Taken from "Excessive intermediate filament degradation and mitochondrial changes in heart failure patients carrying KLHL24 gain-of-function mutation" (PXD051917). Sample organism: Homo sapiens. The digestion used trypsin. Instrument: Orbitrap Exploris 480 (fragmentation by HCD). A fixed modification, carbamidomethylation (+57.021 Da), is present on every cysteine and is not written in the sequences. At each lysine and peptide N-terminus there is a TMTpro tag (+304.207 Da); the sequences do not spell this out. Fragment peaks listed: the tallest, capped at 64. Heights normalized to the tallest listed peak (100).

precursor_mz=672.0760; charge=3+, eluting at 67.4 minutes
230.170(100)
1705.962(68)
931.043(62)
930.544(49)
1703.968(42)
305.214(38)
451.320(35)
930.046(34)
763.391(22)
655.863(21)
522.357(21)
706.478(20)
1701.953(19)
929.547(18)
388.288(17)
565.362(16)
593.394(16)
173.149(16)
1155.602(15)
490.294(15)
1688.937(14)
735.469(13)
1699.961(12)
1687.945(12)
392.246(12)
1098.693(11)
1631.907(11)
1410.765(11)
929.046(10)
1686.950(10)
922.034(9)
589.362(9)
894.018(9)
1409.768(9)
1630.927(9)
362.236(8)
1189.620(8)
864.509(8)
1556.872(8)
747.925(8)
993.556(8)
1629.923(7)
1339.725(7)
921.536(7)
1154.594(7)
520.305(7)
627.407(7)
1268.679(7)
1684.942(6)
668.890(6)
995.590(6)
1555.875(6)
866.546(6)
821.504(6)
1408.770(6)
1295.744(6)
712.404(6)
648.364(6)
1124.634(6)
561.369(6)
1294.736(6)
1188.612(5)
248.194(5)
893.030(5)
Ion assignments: 305.214 [cleaved tag]; 451.320 [y1]; 565.362 [y2]; 490.294 [b2]; 735.469 [y4]; 589.362 [b3]; 362.236 [b1]; 864.509 [y5]; 993.556 [y6]; 668.890 [b7++]; 561.369 [a3]
Putative IDs:
1. GQVKEEGINK, 0.90
Mods: only the fixed ones; Chemical formula: C70[13C]21H155N17[15N]6O26; Mass error: +1.1 ppm; Cleavages seen: 9 of 9; Protein: Poly [ADP-ribose] polymerase 1 (PARP1, P09874); Position in protein: 509-518; Taxon: Homo sapiens